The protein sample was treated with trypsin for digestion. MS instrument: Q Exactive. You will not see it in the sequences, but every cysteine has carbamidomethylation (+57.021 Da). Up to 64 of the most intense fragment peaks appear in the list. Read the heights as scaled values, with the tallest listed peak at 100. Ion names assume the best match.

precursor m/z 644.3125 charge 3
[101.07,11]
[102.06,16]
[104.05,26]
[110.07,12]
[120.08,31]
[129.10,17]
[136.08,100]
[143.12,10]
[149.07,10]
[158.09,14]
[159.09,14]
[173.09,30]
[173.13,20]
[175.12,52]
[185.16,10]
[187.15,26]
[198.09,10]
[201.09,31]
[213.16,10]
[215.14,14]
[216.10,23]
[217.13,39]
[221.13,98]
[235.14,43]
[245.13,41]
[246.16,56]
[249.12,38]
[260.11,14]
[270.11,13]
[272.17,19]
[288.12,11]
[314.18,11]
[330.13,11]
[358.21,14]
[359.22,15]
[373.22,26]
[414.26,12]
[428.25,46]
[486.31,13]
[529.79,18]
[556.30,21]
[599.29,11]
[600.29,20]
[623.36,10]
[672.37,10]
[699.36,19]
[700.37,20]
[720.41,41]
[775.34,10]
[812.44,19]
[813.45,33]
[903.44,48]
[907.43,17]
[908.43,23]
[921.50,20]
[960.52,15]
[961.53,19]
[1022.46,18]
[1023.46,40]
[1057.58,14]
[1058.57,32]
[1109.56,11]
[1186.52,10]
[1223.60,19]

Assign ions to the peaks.
mz,ion
221.13,a2+
175.12,y1+
235.14,y4-NH3++
720.41,y6+
249.12,b2+
120.08,imm. F
373.22,y3+
104.05,imm. M
921.50,y8+
1223.60,y11+
272.17,y2+
158.09,y1-NH3+
486.31,y4+
110.07,imm. H
1109.56,y10+
101.07,imm. Q
623.36,y5+

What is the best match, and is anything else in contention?
TFMQSINGMSNPHLTPR
Confidence: confident

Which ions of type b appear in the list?
b2.

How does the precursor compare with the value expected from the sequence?
m/z (calc) = 644.3136; error = -1.7 ppm.